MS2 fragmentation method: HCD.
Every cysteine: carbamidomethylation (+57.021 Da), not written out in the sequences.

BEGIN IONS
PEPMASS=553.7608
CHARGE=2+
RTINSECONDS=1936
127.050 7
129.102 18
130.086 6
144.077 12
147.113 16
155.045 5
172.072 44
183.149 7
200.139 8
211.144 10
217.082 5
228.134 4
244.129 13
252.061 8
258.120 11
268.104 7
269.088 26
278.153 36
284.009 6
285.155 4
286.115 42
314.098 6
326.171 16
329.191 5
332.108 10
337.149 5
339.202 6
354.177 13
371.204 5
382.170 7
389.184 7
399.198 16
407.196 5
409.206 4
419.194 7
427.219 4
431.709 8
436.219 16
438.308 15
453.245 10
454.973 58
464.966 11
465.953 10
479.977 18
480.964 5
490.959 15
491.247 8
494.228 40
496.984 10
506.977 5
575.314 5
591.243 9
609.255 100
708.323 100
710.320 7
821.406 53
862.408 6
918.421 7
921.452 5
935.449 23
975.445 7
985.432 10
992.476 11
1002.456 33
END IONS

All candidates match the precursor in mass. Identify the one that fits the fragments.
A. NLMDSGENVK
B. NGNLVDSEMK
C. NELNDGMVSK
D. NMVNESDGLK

Choice B (NGNLVDSEMK).

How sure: 99%
Peak identities:
y1-18	129.102
y1-17	130.086
a2	144.077
y1	147.113
b2-17	155.045
b2	172.072
internal NL-28	200.139
internal SE	217.082
internal NL	228.134
a3	258.120
b3-18	268.104
b3-17	269.088
y2	278.153
internal GNL	285.155
b3	286.115
internal DSE-18	314.098
internal DSE	332.108
a4	371.204
b4-17	382.170
y3-18	389.184
b4	399.198
y3	407.196
y4	494.228
y5-18	591.243
y5	609.255
y6	708.323
y7	821.406
y8-17	918.421
y8	935.449
y9-17	975.445
y9	992.476